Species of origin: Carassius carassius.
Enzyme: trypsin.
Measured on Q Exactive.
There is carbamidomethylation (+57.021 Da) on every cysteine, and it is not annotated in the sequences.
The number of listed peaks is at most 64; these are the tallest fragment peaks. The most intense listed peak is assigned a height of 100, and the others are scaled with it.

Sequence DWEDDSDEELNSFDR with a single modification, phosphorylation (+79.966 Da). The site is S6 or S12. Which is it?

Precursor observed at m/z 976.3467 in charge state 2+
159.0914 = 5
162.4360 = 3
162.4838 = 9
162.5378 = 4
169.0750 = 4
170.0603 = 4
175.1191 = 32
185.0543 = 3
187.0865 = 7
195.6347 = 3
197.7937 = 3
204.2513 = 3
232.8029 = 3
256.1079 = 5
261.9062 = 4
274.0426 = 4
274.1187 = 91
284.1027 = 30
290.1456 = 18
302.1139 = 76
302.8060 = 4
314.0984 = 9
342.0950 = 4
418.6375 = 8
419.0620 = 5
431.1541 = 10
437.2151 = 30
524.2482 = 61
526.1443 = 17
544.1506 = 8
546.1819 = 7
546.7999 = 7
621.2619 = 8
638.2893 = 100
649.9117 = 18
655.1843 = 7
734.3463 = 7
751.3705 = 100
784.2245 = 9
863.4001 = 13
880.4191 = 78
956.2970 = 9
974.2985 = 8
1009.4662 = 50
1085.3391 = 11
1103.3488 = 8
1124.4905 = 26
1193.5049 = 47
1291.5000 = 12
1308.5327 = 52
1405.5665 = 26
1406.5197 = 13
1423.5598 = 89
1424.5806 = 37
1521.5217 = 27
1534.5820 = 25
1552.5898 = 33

The assignment to S6 agrees with y5 at 638.2893, y6 at 751.3705 and y7 at 880.4191, while the assignment to S12 does not. The site is S6, that is, DWEDDS[Phospho]DEELNSFDR.

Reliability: very high
Peak annotations: 175.1191 y1, 290.1456 y2, 437.2151 y3, 524.2482 y4, 638.2893 y5, 751.3705 y6, 880.4191 y7, 1009.4662 y8, 1124.4905 y9, 1291.5000 y10, 1406.5197 y11, 1521.5217 y12, 302.1139 b2, 431.1541 b3, 546.1819 b4, 621.2619 y5-NH3, 734.3463 y6-NH3, 863.4001 y7-NH3, 1193.5049 y10-H3PO4, 1308.5327 y11-H3PO4, 1423.5598 y12-H3PO4, 1552.5898 y13-H3PO4, 284.1027 b2-H2O, 974.2985 b8-H3PO4, 1103.3488 b9-H3PO4, 274.1187 a2, 159.0914 Imm-W